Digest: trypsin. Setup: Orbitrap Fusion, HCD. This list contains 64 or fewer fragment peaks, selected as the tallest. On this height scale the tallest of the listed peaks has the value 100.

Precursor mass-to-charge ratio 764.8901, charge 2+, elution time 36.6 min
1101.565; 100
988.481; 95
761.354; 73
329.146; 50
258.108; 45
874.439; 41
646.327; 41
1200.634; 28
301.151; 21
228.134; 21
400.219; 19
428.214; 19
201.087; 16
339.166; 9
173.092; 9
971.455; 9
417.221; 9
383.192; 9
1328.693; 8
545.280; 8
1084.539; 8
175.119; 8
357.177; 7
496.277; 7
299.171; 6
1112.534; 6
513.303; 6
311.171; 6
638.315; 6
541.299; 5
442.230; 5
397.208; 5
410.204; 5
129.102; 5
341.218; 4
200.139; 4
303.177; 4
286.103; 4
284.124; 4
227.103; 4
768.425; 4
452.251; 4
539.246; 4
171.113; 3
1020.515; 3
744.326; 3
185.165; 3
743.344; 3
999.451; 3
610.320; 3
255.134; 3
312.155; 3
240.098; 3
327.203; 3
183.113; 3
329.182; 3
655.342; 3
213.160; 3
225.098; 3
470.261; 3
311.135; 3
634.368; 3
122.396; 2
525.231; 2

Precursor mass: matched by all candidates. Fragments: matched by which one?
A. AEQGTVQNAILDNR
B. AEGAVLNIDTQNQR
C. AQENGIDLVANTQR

Option B. Matched b and y ions: 5 for A, 18 for B and 4 for C.

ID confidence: 99%
Annotated peaks: 171.11 -> int. AV; 173.09 -> a2; 175.12 -> y1; 185.17 -> int. VL-28; 200.14 -> int. LN-28; 201.09 -> b2; 213.16 -> int. VL; 228.13 -> int. LN; 240.10 -> b3-18; 258.11 -> b3; 301.15 -> a4; 303.18 -> y2; 311.14 -> b4-18; 327.20 -> int. VLN; 329.15 -> b4; 341.22 -> int. LNI; 357.18 -> int. EGAV; 400.22 -> a5; 410.20 -> b5-18; 417.22 -> y3; 428.21 -> b5; 513.30 -> a6; 541.30 -> b6; 545.28 -> y4; 638.32 -> b7-17; 646.33 -> y5; 655.34 -> b7; 743.34 -> y6-18; 744.33 -> y6-17; 761.35 -> y6; 768.43 -> b8; 874.44 -> y7; 971.46 -> y8-17; 988.48 -> y8; 1084.54 -> y9-17; 1101.57 -> y9; 1200.63 -> y10; 1328.69 -> y12